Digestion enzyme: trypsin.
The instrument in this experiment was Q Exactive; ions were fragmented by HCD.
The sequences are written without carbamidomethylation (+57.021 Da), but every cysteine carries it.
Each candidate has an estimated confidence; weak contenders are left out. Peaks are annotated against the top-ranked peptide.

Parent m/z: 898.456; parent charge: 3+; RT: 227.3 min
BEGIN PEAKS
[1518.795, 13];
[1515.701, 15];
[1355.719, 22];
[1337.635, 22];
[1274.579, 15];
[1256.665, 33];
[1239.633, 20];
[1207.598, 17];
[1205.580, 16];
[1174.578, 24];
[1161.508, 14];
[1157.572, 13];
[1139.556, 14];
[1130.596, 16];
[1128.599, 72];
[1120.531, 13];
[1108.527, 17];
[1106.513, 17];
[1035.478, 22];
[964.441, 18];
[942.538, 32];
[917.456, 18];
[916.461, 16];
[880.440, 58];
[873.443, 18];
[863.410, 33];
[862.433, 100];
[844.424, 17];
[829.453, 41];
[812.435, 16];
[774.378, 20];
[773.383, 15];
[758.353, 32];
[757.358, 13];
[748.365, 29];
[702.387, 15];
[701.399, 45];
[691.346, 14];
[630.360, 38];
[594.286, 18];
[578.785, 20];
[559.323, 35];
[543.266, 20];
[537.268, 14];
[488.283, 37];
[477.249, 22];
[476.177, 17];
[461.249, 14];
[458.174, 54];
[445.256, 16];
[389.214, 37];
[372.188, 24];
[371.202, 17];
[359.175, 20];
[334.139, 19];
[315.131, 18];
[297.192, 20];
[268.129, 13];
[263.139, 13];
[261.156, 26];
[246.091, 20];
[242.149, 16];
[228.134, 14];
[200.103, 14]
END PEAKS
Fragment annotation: 594.286 (y5); 691.346 (y6); 748.365 (y7); 964.441 (y9); 1035.478 (y10); 1106.513 (y11); 1205.580 (y12); 246.091 (b2); 359.175 (b3); 1161.508 (b12); 1274.579 (b13)
Rank 1: NMITGAAQMDGAILVVAATDGPM[Oxidation]AQTK selected as M+2
How sure: 0.90
Close rivals: -
Mods: oxidation on M23 | Elemental formula: C112H191N31O39S3 | Intensity explained: 13% | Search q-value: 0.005 | Order not fixed by the main ion series: N1-M2, T4-A12, L14-V15, T19-D20, M23-K27